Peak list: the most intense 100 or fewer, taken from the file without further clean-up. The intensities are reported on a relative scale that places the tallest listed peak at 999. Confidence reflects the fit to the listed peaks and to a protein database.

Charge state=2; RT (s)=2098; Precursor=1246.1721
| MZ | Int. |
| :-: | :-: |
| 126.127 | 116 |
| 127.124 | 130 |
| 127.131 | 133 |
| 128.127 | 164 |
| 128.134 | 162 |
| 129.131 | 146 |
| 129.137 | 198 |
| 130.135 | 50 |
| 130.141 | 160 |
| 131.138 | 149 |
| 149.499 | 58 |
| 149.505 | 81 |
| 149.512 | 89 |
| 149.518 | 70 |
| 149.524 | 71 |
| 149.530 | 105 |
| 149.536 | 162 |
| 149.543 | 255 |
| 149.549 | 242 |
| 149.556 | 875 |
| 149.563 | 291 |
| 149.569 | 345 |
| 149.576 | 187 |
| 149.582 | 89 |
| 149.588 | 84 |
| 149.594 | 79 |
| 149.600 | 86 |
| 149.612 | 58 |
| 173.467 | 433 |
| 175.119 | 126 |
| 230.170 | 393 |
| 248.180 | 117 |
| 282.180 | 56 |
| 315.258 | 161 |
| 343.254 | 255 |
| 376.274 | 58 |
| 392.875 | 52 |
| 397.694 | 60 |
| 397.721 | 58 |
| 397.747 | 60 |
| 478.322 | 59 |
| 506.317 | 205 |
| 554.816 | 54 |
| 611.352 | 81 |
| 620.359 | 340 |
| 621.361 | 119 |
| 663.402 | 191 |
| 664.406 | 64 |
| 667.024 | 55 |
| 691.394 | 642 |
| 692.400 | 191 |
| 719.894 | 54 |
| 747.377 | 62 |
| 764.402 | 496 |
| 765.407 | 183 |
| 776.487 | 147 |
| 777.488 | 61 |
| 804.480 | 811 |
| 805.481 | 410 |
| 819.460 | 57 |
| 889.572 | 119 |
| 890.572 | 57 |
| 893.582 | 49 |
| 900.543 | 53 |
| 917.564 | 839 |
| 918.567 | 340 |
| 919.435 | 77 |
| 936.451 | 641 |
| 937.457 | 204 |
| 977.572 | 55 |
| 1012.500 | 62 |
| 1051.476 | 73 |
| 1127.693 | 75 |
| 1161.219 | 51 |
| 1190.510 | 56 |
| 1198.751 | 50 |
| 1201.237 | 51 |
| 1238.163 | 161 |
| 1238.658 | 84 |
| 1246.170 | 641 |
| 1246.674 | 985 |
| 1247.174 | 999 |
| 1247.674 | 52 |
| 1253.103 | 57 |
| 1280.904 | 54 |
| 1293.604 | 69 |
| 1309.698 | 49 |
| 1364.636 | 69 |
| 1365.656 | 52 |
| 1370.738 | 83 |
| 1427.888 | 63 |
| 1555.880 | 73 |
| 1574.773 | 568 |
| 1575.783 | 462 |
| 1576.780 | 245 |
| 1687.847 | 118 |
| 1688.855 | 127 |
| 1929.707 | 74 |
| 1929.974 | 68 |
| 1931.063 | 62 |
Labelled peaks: 126.127 -> tag reporter | 127.124 -> tag reporter | 127.131 -> tag reporter | 128.127 -> tag reporter | 128.134 -> tag reporter | 129.131 -> tag reporter | 129.137 -> tag reporter | 130.135 -> tag reporter | 130.141 -> tag reporter | 131.138 -> tag reporter | 175.119 -> y1 | 230.170 -> whole tag | 282.180 -> internal PIA | 315.258 -> a1 | 343.254 -> b1 | 478.322 -> a2 | 506.317 -> b2 | 620.359 -> b3 | 621.361 -> b3 iso1 | 663.402 -> a4 | 664.406 -> a4 iso1 | 691.394 -> b4 | 692.400 -> b4 iso1 | 747.377 -> y6-NH3 | 764.402 -> y6 | 765.407 -> y6 iso1 | 776.487 -> a5 | 777.488 -> a5 iso1 | 804.480 -> b5 | 805.481 -> b5 iso1 | 889.572 -> a6 | 890.572 -> a6 iso1 | 900.543 -> b6-NH3 | 917.564 -> b6 | 918.567 -> b6 iso1 | 936.451 -> y8 | 937.457 -> y8 iso1 | 1051.476 -> y9 | 1127.693 -> b8 | 1246.170 -> precursor^2+ | 1246.674 -> precursor^2+ iso1 | 1247.174 -> precursor^2+ iso2 | 1247.674 -> precursor^2+ iso3 | 1293.604 -> y11 | 1364.636 -> y12 | 1555.880 -> b12 | 1574.773 -> y14 | 1575.783 -> y14 iso1 | 1576.780 -> y14 iso2 | 1687.847 -> y15 | 1688.855 -> y15 iso1
Candidates, best first:
- (+229.16)-LYNALLPIALEDGDNFNITR 99%
Modifications: a TMT 6/10/11-plex tag on the N-terminus
Monoisotopic mass: 2490.3321 Da
Precursor error: -1.0 ppm
Intensity explained: 70%
Cleavages seen: 12 of 19
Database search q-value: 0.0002
From protein: General negative regulator of transcription subunit 1 (CTHT_0042750, G0SAL9)
Protein positions: 379-398

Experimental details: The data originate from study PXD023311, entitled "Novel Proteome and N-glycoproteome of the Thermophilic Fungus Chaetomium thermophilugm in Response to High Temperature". The sample analysed here came from Thermochaetoides thermophila. The sample: strain: CGMCC 3.17990; material: mycelium; medium: CCM medium; time: 3 days growth; temperature: 30, 50 and 55 °C mixed in one TMT set; fraction: 9. Digested with trypsin. Fragmentation by HCD; spectra measured on Q Exactive Plus.